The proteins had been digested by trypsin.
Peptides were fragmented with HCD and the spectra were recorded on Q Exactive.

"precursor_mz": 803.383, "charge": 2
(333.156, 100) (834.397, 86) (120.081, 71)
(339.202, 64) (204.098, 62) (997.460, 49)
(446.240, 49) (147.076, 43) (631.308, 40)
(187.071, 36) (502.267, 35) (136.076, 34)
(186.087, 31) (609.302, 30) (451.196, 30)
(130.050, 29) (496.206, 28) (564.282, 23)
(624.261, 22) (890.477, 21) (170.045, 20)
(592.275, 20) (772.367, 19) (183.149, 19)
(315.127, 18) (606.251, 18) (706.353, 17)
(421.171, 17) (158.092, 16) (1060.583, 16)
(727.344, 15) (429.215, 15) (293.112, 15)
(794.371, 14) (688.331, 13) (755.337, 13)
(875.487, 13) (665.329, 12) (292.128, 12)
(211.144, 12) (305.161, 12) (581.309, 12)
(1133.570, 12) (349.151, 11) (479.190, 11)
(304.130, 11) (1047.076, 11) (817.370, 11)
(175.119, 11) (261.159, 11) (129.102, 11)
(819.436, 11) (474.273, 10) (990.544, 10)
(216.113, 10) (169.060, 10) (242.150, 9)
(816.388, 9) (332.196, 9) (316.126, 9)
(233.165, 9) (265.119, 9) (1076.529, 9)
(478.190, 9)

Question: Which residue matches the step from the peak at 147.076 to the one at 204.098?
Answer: For a gap of 57.022, the match is glycine (G), with residue mass 57.021.

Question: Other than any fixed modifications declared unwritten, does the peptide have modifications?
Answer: The answer is no.

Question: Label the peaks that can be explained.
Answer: [(147.076, "y1"), (204.098, "y2"), (496.206, "y4"), (624.261, "y5"), (834.397, "y7"), (997.460, "y8"), (186.087, "b2"), (333.156, "b3"), (446.240, "b4"), (609.302, "b5"), (772.367, "b6"), (130.050, "y1-NH3"), (187.071, "y2-NH3"), (315.127, "y3-H2O"), (478.190, "y4-H2O"), (606.251, "y5-H2O"), (816.388, "y7-H2O"), (817.370, "y7-NH3"), (169.060, "b2-NH3"), (316.126, "b3-NH3"), (429.215, "b4-NH3"), (592.275, "b5-NH3"), (755.337, "b6-NH3"), (158.092, "a2"), (305.161, "a3"), (581.309, "a5"), (794.371, "prec-H2O^2+"), (183.149, "int PI-CO"), (211.144, "int PI"), (233.165, "int FL-CO"), (242.150, "int IQ"), (261.159, "int FL"), (265.119, "int YE-CO"), (292.128, "int QY"), (293.112, "int YE"), (332.196, "int AFL"), (339.202, "int PIQ"), (421.171, "int QYE"), (502.267, "int YPIQ"), (631.308, "int PIQYE"), (688.331, "int PIQYEG"), (120.081, "immonium F"), (136.076, "immonium Y")]

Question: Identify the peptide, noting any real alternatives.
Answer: NAFLYYPIQYEGQ [0.99]

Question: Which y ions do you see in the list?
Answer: y1, y2, y4, y5, y7 and y8.